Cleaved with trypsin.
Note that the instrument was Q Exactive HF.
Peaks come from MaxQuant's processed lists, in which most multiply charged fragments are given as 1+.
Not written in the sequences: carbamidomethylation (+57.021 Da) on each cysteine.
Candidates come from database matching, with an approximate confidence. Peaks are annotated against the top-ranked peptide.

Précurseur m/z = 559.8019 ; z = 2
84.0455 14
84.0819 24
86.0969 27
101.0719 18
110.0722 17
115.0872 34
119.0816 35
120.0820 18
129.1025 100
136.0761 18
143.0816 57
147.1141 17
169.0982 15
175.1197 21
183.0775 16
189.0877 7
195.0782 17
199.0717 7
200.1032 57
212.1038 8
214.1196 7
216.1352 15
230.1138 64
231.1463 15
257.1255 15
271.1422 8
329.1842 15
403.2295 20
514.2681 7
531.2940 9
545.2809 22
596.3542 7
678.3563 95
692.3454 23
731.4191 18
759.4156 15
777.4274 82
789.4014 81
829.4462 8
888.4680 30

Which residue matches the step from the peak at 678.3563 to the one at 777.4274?
Peak-to-peak difference 99.0711; matches valine (V), residue mass 99.0684.

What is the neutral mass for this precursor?
1117.589 Da, obtained as 2 × (m/z − 1.00728).

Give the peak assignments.
* 129.1025 = y1-H2O+
* 678.3563 = y6+
* 777.4274 = y7+
* 143.0816 = b2+
* 115.0872 = a2+
* 888.4680 = y8-NH3+
* 84.0819 = imm. K-NH3
* 403.2295 = y4+
* 120.0820 = imm. F
* 101.0719 = imm. Q
* 147.1141 = y1+
* 257.1255 = int(NAA)
* 84.0455 = imm. Q-NH3
* 531.2940 = y5+
* 271.1422 = int(AAQ)
* 214.1196 = b3+
* 514.2681 = y5-NH3+

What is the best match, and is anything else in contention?
AAAQVFQNAAK
Estimated confidence: high